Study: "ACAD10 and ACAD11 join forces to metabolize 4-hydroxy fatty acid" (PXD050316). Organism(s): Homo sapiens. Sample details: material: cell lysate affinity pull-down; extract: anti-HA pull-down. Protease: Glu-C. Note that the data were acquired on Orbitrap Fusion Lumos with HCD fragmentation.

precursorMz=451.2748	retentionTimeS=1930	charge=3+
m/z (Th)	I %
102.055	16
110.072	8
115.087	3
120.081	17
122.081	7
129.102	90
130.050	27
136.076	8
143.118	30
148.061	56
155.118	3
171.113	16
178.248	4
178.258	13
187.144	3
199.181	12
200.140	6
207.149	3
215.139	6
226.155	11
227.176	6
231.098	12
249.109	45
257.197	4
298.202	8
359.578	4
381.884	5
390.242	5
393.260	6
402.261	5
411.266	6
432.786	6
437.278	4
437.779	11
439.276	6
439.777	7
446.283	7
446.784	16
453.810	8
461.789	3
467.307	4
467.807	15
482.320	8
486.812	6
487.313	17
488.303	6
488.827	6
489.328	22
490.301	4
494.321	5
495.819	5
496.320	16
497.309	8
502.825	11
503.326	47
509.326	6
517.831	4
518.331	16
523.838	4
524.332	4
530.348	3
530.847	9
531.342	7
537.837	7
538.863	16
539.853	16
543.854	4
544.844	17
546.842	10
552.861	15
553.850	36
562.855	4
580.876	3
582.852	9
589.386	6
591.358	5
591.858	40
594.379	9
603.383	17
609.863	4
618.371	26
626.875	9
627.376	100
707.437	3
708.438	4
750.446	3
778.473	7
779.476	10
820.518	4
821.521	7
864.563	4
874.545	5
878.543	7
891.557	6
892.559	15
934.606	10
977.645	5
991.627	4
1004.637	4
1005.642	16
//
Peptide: VAFRKFKLITE - 0.99
Chemical formula: C65H106N16O15; Theoretical neutral mass: 1350.8024 Da; Mass error: +0.2 ppm; Bond coverage: 10 of 10; Source protein: Small ribosomal subunit protein eS1 (RPS3A, P61247); Location: 79-89; Order not fixed by the main ion series: none
Annotated peaks:
102.06 imm. E
120.08 imm. F
130.05 y1-H2O
143.12 a2
148.06 y1
171.11 b2
231.10 y2-H2O
249.11 y2
439.28 b7++
439.78 y7++
486.81 b8-H2O++
487.31 b8-NH3++
495.82 b8++
517.83 y8++
543.85 b9-NH3++
582.85 y9-NH3++
591.36 y9++
594.38 b10-NH3++
603.38 y5
618.37 y10-NH3++
626.88 y10++
750.45 y6
878.54 y7